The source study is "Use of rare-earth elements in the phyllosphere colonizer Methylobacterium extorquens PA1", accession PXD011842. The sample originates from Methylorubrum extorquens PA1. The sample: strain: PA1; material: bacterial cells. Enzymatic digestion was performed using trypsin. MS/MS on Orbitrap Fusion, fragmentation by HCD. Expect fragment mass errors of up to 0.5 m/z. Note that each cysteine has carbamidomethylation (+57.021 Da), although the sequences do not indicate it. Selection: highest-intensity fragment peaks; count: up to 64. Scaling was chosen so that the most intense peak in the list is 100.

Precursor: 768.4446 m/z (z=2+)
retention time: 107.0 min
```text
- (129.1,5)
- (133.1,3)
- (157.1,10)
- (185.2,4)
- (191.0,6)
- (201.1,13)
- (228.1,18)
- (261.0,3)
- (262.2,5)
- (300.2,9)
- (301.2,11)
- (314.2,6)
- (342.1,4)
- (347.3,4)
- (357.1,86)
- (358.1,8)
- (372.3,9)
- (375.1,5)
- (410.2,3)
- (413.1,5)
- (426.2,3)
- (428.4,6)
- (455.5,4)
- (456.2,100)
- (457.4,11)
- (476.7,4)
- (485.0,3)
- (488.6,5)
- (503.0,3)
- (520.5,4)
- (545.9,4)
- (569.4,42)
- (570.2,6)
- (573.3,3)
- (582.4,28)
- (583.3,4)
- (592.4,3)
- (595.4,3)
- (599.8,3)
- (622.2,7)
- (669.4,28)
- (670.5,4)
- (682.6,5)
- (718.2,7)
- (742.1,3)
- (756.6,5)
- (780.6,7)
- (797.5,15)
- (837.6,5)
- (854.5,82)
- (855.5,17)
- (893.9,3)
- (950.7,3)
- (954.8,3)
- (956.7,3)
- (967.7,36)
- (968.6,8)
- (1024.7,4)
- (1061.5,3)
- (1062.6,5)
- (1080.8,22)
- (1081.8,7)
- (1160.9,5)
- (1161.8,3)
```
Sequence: [+43.0058]-LAEVLIGQSPIAGPK
P(correct): 90%
Mass error: +1.8 ppm
Intensity explained: 75%
Cleavages seen: 11 of 14
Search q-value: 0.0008
Protein match: DNA-directed RNA polymerase subunit beta (rpoB, A9W8N8)
Protein's organism: Methylorubrum extorquens
Measured neutral mass: 1534.875 Da
Marked peaks: 456.2 -> b4 | 357.1 -> b3 | 854.5 -> y9 | 569.4 -> b5 | 967.7 -> y10 | 669.4 -> y7 | 582.4 -> y6 | 1080.8 -> y11 | 228.1 -> b2 | 855.5 -> y9 13C | 797.5 -> y8 | 301.2 -> y3 | 457.4 -> b4 13C | 157.1 -> b1 | 372.3 -> y4 | 968.6 -> y10 13C | 358.1 -> b3 13C | 1081.8 -> y11 13C | 570.2 -> b5 13C | 837.6 -> y9-17 | 583.3 -> y6 13C | 670.5 -> y7 13C | 950.7 -> y10-17